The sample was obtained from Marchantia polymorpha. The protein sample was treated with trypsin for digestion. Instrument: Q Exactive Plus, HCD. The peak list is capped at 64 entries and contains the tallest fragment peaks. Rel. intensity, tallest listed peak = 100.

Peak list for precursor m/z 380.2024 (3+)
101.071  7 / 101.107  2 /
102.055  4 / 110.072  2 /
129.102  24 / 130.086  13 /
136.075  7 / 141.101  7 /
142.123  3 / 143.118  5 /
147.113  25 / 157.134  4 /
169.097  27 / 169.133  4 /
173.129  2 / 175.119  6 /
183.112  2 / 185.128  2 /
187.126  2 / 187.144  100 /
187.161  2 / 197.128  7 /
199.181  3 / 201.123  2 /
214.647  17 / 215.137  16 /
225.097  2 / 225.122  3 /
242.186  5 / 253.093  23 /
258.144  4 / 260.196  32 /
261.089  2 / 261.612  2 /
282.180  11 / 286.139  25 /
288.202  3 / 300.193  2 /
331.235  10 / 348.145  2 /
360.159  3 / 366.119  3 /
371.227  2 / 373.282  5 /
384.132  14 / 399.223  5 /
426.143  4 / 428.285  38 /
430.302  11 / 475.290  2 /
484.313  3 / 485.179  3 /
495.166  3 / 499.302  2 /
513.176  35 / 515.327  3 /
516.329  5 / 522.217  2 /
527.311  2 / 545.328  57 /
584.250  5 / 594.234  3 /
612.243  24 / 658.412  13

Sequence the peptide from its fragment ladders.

Precursor m/z 380.2024 at 3+ works out to 1137.585 Da neutral mass.

y ions in order from the C-terminus, measured from water plus a proton (19.018):
y1 147.113: +128.095 = K
y2 260.196: +113.083 = L/I
y3 331.235: +71.039 = A
y4 428.285: +97.050 = P
Step from the final y ion to the whole peptide (MH+): 710.31 = a gap that this step does not resolve

b series from the N-terminal end, starting value H+ (1.007):
b2 253.093: +252.086 = a gap that fits D + H (order open)
b3 384.132: +131.039 = M
b4 513.176: +129.044 = E
b5 612.243: +99.067 = V

Across the two ladders, b 612.243 to the complement of y 428.285: 99.07 = V

So far the sequence reads [252.086 Da]MEVVPALK, with masses in place of the unread parts. Leu and Ile weigh the same, so both are written L.

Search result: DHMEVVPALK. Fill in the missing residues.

The gap of 252.086 is DH, calculated 252.086.
Whole peptide: calculated 1137.585 Da, measured 1137.585.

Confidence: high
Explained peaks: 428.285: y4; 513.176: b4; 260.196: y2; 147.113: y1; 612.243: b5; 129.102: y1-H2O; 253.093: b2; 214.647: y4++; 384.132: b3; 130.086: y1-NH3; 282.180: internal PAL; 331.235: y3; 584.250: a5; 242.186: y2-H2O; 102.055: imm E; 360.159: internal MEV; 485.179: a4; 366.119: b3-H2O; 495.166: b4-H2O; 594.234: b5-H2O; 110.072: imm H; 225.097: a2; 101.107: imm K